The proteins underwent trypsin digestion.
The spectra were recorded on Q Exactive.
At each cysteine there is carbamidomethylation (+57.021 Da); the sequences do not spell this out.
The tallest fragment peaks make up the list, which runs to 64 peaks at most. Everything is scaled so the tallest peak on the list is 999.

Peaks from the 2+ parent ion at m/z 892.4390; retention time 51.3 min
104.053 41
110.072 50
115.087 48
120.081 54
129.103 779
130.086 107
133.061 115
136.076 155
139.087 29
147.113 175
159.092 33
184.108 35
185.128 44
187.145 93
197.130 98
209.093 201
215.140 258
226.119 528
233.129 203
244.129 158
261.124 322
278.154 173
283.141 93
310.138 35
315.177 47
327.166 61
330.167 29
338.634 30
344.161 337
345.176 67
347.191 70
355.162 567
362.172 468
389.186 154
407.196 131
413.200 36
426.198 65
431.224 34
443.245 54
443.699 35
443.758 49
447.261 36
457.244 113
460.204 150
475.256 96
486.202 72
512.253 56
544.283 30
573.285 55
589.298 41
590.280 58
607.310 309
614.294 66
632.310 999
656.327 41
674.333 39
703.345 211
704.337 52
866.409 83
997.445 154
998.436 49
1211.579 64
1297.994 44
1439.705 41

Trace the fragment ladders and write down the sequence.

The precursor m/z of 892.4390 at charge 2+ translates to a neutral mass of 1782.863 Da.

Reading the y ions from the C-terminus, with water plus a proton (19.018) as the start:
y1 147.113: +128.095 = K
y2 278.154: +131.041 = M
y3 407.196: +129.042 = E
y5 632.310: +225.114 = tentatively P + Q, order unknown
y6 703.345: +71.035 = A
y7 866.409: +163.064 = Y
y8 997.445: +131.036 = M
y10 1211.579: +214.134 = tentatively L/I + T, order unknown
y12 1439.705: +228.126 = tentatively D + L/I, or E + V, order unknown
Delta mass, final y ion to intact peptide (MH+): 344.17 = a gap that this step does not resolve

From a start of one proton (1.007), the b ions read from the N-terminal end:
b2 244.129: +243.122 = tentatively D + K, or R + S, order unknown
b3 345.176: +101.047 = T
b4 460.204: +115.028 = D
b5 573.285: +113.081 = L/I
b6 674.333: +101.048 = T

Across the two ladders, b 674.333 to the complement of y 997.445: 113.10 = L/I

That gives [gap 243.122]TDLTLMYA[gap 225.114]EMK; these steps do not settle the rest. Read L as L or I.

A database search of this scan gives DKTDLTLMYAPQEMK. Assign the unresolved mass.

- DK: calculated 243.122, observed 243.122
- PQ: calculated 225.111, observed 225.114
Peptide mass: 1782.853 Da (calculated).

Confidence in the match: 0.99
Explained peaks:
m/z 147.113: y1
m/z 278.154: y2
m/z 407.196: y3
m/z 632.310: y5
m/z 703.345: y6
m/z 866.409: y7
m/z 997.445: y8
m/z 1211.579: y10
m/z 1439.705: y12
m/z 244.129: b2
m/z 345.176: b3
m/z 460.204: b4
m/z 573.285: b5
m/z 674.333: b6
m/z 129.103: y1-H2O
m/z 130.086: y1-NH3
m/z 261.124: y2-NH3
m/z 389.186: y3-H2O
m/z 614.294: y5-H2O
m/z 226.119: b2-H2O
m/z 327.166: b3-H2O
m/z 656.327: b6-H2O
m/z 187.145: internal-LT-CO
m/z 197.130: internal-LT-H2O
m/z 215.140: internal-LT
m/z 330.167: internal-TDL
m/z 355.162: internal-PQE
m/z 426.198: internal-APQE
m/z 486.202: internal-PQEM
m/z 104.053: immonium M
m/z 136.076: immonium Y